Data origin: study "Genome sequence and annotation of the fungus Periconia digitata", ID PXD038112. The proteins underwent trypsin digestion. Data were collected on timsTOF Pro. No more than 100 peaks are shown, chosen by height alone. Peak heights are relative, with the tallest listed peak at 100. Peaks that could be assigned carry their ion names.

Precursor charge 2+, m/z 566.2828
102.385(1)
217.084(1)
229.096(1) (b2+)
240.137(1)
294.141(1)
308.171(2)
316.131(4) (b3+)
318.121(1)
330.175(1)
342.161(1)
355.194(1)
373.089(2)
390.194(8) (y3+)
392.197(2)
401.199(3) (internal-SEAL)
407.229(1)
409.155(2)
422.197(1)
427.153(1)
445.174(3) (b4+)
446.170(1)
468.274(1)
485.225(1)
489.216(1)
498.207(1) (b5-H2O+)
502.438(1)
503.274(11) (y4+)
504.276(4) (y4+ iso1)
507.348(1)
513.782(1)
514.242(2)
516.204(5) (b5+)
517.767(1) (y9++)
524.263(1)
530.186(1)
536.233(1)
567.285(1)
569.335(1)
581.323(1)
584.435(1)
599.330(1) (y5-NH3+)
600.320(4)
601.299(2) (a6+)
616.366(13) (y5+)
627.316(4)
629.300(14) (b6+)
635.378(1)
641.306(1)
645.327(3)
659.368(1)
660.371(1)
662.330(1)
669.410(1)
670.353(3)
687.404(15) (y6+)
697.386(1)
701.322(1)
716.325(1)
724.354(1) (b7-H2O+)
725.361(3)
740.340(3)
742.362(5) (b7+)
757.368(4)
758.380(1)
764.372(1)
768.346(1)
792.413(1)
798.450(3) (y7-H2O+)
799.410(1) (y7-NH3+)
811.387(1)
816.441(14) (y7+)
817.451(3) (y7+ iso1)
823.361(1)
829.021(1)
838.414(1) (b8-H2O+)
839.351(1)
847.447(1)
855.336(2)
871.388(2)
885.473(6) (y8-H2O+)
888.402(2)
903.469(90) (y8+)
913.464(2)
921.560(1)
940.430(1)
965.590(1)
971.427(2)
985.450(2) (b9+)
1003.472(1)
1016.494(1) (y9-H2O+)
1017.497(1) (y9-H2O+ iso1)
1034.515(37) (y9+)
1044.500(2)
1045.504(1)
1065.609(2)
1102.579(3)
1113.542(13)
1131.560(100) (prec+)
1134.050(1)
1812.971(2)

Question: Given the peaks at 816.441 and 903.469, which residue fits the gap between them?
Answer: The gap comes to 87.028. The residue that fits is serine (S), residue mass 87.032.

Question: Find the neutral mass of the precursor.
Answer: 1130.551 Da, which is the difference m/z − 1.00728 multiplied by 2.

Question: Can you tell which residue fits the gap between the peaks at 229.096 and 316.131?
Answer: The observed gap, 87.035, agrees with the residue mass of serine (S), 87.032.

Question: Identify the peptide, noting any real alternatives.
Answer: PMSEALLNEK (almost certain, 99%)

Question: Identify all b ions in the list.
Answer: b2, b3, b4, b5, b6, b7 and b9.